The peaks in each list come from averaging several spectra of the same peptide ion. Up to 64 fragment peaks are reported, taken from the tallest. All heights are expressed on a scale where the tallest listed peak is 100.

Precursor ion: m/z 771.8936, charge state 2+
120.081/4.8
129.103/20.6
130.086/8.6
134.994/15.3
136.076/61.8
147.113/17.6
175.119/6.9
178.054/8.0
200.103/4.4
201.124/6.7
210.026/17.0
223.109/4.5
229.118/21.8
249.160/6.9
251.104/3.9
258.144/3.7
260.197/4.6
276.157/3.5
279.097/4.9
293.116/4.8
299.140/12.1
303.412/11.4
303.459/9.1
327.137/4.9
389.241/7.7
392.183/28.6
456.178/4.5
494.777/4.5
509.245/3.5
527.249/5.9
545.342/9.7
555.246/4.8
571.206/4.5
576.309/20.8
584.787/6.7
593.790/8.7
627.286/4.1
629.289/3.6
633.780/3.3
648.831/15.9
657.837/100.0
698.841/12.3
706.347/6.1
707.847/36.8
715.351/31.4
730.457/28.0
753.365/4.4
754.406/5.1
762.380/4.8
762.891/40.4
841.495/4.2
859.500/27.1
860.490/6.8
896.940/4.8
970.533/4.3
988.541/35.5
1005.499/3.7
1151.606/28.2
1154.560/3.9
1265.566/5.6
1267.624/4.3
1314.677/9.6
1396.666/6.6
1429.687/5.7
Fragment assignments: y1 +K = 147.113; y2 +E = 276.157; y3 +L = 389.241; y4 +R = 545.342; y6 +GK = 730.457; y7 +E = 859.500; y8 +E = 988.541; y8^2+ = 494.777; y9 +Y = 1151.606; y9^2+ = 576.309; y10 +Y = 1314.677; y10^2+ = 657.837; y11 +D = 1429.687; y11^2+ = 715.351; b2 +ID = 229.118; b3 +Y = 392.183; b4 +Y = 555.246; b9 = 1154.560; b10 +L = 1267.624; b11 +E = 1396.666; b11^2+ = 698.841; y1-18 = 129.103; y1-17 = 130.086; y2-18 = 258.144; y7-18 = 841.495; y8-18 = 970.533; y10-18^2+ = 648.831; y11-18^2+ = 706.347; a2 = 201.124; a4 = 527.249; parent-18^2+ = 762.891; DY-28 internal = 251.104; DY internal = 279.097; YE internal = 293.116; YY-28 internal = 299.140; YY internal = 327.137; YYE internal = 456.178; DYYE internal = 571.206; immonium Y = 136.076; y7 isotope = 860.490
Candidate: IDYYEEGKRLEK
Chance of being right: 0.99
Other possibilities: none in contention
Modifications: none | Molecular formula: C69H107N17O23 | Theoretical neutral mass: 1541.7726 Da | Order not fixed by the main ion series: G7-K8

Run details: The biological material was derived from Escherichia coli. The method of fragmentation was HCD.